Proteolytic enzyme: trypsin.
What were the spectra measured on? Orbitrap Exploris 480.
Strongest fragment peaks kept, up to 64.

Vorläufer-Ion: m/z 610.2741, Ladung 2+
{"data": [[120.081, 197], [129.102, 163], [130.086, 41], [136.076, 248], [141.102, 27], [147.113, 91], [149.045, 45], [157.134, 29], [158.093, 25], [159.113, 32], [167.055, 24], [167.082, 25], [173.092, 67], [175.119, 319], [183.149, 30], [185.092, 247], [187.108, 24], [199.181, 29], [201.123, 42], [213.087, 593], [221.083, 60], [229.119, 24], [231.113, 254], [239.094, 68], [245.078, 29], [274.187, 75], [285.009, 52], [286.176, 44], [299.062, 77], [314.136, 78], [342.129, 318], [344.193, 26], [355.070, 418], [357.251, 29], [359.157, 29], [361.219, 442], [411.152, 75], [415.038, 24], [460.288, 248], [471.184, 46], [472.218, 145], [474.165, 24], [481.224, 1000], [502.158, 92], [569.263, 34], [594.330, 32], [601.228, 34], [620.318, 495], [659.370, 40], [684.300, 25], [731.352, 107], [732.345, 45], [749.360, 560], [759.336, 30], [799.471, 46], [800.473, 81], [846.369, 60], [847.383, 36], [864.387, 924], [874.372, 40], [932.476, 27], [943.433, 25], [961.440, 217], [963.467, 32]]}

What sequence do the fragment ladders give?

The precursor at m/z 610.2741, charge 2+, has a neutral mass of 1218.534 Da.

y ions: C-terminus first, starting mass water plus a proton (19.018):
y1 175.119: +156.101 = R
y2 274.187: +99.068 = V
y3 361.219: +87.032 = S
y4 460.288: +99.069 = V
y5 620.318: +160.030 = C(+57.02)
y6 749.360: +129.042 = E
y7 864.387: +115.027 = D
y8 961.440: +97.053 = P
Remainder from the last y ion to MH+: 258.10 = possibly E + E

The steps fix <gap 258.10>PDEC[Carbamidomethyl]VSVR, where a mass stands for residues that they leave open.

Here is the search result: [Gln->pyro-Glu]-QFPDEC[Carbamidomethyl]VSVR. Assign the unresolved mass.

[Gln->pyro-Glu]-QF accounts for the 258.10 gap (calc. 258.100).
Total: 1218.534 Da calculated, 1218.534 Da from the precursor.

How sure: 99%
Fragment annotation: immonium F 120.08, y1-NH3 158.09, VS-CO internal 159.11, y1 175.12, PD-CO internal 185.09, VS internal 187.11, PD internal 213.09, a2 231.11, DE internal 245.08, y2 274.19, VSV internal 286.18, PDE internal 342.13, y3-NH3 344.19, y3 361.22, y4 460.29, b4 471.18, y8-H2O++ 472.22, y8++ 481.22, PDEC[Carbamidomethyl] internal 502.16, PDEC[Carbamidomethyl]V internal 601.23, y5 620.32, y6-H2O 731.35, y6 749.36, y7-H2O 846.37, y7 864.39, y8-H2O 943.43, y8 961.44